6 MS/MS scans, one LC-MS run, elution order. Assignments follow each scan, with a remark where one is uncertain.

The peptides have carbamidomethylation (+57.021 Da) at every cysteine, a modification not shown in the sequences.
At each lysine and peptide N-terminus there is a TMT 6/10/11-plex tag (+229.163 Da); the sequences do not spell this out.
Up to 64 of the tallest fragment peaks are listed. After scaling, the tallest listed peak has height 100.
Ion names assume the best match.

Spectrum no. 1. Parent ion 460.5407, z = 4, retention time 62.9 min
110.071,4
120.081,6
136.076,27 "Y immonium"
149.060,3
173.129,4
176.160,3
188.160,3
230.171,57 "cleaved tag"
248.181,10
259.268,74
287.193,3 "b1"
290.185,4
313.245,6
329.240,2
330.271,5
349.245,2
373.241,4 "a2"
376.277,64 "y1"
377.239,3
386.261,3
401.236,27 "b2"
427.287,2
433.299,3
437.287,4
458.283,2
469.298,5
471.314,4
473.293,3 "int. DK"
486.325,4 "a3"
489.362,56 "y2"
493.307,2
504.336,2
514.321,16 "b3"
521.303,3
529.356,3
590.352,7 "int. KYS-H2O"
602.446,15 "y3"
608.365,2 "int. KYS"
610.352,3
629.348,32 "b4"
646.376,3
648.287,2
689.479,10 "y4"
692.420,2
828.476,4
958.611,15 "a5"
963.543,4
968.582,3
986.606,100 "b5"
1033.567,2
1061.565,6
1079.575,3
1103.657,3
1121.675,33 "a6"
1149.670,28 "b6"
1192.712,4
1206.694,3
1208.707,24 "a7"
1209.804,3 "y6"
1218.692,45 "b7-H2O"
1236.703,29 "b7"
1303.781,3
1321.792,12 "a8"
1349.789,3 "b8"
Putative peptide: GNLDKYSLLK at M+1 (0.99)
Mods: only the fixed ones
Bonds covered: 9 of 9
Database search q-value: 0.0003
Protein's organism: Bacillus subtilis
Order taken from the database: none

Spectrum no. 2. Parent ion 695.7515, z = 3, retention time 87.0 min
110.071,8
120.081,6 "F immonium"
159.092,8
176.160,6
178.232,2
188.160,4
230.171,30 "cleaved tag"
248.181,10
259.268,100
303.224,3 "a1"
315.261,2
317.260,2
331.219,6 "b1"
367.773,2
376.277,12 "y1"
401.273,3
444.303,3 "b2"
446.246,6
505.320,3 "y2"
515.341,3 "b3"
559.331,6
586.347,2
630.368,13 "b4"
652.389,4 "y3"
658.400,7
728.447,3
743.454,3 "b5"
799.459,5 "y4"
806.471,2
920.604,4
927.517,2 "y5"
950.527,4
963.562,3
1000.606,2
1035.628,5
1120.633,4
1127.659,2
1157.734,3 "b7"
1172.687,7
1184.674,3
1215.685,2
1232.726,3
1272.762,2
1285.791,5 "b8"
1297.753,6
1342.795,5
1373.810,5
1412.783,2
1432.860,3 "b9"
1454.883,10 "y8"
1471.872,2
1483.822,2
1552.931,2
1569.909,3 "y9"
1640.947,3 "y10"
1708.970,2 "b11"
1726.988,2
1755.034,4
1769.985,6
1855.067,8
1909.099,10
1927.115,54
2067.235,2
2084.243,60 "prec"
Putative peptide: TLADLGKQFFEK at M+1 (0.99)
Mods: only the fixed ones
Bonds covered: 10 of 11
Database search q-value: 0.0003
Protein's organism: Bacillus subtilis
Order taken from the database: G6-K7

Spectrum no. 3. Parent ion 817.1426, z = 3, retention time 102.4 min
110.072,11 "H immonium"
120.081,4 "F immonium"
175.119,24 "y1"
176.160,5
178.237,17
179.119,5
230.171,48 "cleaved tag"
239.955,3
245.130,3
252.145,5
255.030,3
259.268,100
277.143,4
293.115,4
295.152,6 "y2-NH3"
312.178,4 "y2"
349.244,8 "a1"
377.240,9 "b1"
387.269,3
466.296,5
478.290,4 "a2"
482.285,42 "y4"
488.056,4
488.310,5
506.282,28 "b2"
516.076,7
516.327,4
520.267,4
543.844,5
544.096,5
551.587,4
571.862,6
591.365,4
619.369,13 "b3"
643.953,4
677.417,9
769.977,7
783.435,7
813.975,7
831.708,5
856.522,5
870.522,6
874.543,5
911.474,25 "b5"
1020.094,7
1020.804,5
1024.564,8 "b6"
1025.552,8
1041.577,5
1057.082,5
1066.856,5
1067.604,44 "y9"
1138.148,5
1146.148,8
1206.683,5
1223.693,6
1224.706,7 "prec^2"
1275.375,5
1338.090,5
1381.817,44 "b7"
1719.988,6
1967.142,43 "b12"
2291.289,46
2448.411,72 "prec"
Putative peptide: FELYELKPFIIDAVHR at M+1 (0.99)
Mods: only the fixed ones
Bonds covered: 9 of 15
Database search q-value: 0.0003
Protein's organism: Bacillus subtilis
Order taken from the database: Y4-E5, P8-D12, A13-V14

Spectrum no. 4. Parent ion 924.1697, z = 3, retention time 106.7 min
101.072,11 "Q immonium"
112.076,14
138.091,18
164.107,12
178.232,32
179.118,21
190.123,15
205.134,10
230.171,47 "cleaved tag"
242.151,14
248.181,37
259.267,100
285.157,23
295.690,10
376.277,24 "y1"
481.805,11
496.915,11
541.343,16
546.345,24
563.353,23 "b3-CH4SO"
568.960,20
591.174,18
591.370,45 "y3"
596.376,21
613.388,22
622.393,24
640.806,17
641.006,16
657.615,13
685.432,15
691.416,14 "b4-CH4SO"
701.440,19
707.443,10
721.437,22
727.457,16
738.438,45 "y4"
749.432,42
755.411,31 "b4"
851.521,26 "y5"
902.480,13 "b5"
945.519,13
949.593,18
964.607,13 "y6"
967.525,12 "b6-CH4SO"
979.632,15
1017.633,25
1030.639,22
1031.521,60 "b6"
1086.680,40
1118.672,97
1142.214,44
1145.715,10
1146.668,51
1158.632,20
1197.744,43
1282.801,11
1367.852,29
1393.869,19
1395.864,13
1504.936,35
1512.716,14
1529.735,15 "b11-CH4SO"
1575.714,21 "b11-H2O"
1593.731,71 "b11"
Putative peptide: M(+15.99)LHQFEMNTTDVLLLFTNK at M+1 (0.85)
Mods: oxidation on M1
Bonds covered: 9 of 18
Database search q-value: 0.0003
Protein's organism: Bacillus subtilis
Order taken from the database: M1-Q4, M7-D11, V12-L13, T17-N18

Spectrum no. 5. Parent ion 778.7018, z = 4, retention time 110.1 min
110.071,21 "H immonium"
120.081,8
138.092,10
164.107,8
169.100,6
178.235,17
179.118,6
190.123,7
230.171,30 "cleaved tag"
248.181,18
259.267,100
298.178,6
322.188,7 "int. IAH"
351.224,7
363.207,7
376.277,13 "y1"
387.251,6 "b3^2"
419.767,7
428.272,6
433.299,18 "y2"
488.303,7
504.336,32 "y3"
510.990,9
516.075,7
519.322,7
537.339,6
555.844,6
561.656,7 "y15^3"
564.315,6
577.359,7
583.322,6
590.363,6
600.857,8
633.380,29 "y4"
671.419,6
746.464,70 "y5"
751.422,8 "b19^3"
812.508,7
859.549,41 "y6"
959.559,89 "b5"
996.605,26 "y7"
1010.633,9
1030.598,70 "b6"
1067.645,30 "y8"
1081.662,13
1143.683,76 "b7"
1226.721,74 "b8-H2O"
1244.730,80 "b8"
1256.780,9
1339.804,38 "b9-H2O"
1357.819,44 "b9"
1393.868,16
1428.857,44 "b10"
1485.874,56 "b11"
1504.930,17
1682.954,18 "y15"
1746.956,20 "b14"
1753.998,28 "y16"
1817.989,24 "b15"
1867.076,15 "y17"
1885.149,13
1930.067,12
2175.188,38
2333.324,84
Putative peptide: KGEADAITIAGM(+15.99)GGALIAHILEAGK at M+1 (0.60) or KGEADAITIAGMGGSLIAHILEAGK at M+1 (0.40)

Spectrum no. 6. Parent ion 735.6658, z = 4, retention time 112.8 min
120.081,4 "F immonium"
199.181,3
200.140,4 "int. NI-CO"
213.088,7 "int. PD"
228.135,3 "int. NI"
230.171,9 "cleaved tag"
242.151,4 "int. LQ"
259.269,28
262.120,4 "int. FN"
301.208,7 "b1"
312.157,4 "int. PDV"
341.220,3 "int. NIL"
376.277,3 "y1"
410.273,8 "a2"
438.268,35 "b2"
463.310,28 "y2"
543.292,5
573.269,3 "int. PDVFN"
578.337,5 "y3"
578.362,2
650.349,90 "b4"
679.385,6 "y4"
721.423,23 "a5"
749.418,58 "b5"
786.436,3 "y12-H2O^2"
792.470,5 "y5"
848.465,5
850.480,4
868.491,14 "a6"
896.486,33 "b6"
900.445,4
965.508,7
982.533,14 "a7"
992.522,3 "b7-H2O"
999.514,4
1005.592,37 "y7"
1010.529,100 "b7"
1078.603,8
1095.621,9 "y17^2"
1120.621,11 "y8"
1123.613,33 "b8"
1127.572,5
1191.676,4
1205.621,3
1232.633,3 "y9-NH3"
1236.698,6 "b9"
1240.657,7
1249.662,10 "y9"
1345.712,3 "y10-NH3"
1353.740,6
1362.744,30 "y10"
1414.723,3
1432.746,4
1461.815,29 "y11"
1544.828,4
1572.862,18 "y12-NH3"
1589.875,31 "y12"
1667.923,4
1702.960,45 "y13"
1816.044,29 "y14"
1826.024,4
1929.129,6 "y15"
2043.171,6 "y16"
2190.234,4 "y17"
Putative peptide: AHPDVFNILLQVLEDGRLTDSK at M+1 (0.99)
Mods: only the fixed ones
Bonds covered: 19 of 21
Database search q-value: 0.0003
Protein's organism: Bacillus subtilis
Order taken from the database: P3-D4, G16-R17

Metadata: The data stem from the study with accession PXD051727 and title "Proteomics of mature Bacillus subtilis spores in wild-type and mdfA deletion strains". Organism(s): Bacillus subtilis PY79. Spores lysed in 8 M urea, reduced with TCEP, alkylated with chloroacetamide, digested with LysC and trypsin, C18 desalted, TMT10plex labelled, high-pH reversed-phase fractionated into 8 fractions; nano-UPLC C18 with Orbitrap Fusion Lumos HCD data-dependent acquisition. Conditions of this sample: strain: PY79; material: mature spores; extract: high pH reversed-phase peptide fraction; fraction: 7. Digestion was done with trypsin.